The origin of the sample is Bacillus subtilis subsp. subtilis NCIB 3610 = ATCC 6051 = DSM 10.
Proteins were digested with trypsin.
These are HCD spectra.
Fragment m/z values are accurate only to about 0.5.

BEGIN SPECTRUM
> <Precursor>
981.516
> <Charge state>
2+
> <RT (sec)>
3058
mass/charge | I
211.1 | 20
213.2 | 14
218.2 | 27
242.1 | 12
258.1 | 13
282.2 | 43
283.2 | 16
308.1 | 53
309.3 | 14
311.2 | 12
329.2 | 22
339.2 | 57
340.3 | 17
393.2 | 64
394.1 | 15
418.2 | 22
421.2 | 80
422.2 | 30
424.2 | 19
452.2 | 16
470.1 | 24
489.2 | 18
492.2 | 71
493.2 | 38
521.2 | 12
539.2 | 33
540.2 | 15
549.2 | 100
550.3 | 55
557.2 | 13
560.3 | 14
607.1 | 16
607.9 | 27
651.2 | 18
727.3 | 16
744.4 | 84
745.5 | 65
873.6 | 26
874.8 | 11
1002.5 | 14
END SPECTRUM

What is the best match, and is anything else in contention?
[Gln->pyro-Glu]-QVPIAGLSPDQEPSAASLAK [99%]

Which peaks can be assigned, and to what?
| m/z | ion |
|---|---|
| 549.2 | b6 |
| 744.4 | y8 |
| 421.2 | b4 |
| 492.2 | b5 |
| 393.2 | a4 |
| 308.1 | b3 |
| 422.2 | b4 isotope |
| 218.2 | y2 |
| 418.2 | y4 |
| 211.1 | b2 |
| 651.2 | y13^2 |
| 489.2 | y5 |
| 727.3 | y8-NH3 |
| 560.3 | y6 |

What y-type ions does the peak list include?
y2, y4, y5, y6, y8 and y13.